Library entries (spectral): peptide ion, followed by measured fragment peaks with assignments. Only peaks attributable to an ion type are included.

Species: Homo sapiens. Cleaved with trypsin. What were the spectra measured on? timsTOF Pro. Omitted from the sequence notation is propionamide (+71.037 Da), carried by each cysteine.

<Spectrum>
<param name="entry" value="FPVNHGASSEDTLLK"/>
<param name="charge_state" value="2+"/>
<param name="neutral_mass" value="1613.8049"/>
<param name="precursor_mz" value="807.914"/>
<mz>474.331 567.301 579.296 595.299 612.765 613.270 621.774 636.317 652.322 685.848 734.376 798.902 799.394 892.464 1020.514 1026.456 1271.625</mz>
<intensity>49 20 20 40 29 32 37 44 18 41 33 100 84 46 42 20 20</intensity>
<ion>"y4" "a5" "y11++" "b5" "b12-H2O++" "b12-H2O++ isotope" "b12++" "y12++" "b6" "y13++" "y14++" "precursor-H2O++" "precursor-NH3++" "y8" "y10" "b10" "y12"</ion>
</Spectrum>
Assignment confidence: 99%

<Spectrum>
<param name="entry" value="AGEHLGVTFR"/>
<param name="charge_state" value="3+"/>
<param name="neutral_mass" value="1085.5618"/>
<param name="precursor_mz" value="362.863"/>
<mz>223.157 249.099 251.150 258.143 267.110 305.164 306.120 322.190 324.130 405.223 406.213 415.239 423.238 437.213 522.304 537.282 562.300 565.272 579.325 692.409 829.466</mz>
<intensity>4 6 10 4 6 12 23 11 8 5 12 5 31 6 9 4 4 11 100 85 11</intensity>
<ion>"int. HL-CO" "int. EH-H2O" "int. HL" "int. GVT" "int. EH" "y2-NH3" "int. GEH-H2O" "y2" "int. GEH" "y3-H2O" "y3-NH3" "y7++" "y3" "int. GEHL" "y4" "a6" "y5-NH3" "b6" "y5" "y6" "y7"</ion>
</Spectrum>
Assignment confidence: 99%

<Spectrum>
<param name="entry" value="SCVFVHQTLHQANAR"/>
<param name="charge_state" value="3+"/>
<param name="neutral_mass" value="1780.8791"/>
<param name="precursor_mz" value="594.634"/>
<mz>466.239 519.783 559.294 588.298 588.959 637.838 638.343 696.354 711.375 711.864 760.905 761.413 910.488 1038.539</mz>
<intensity>21 21 37 100 32 28 32 35 52 22 37 40 48 21</intensity>
<ion>"int. VHQT" "y9++" "y5" "y10++" "precursor-NH3+++" "y11++" "y11++ isotope" "y6" "y12++" "b12++" "y13++" "y13++ isotope" "y8" "y9"</ion>
</Spectrum>
Assignment confidence: 99%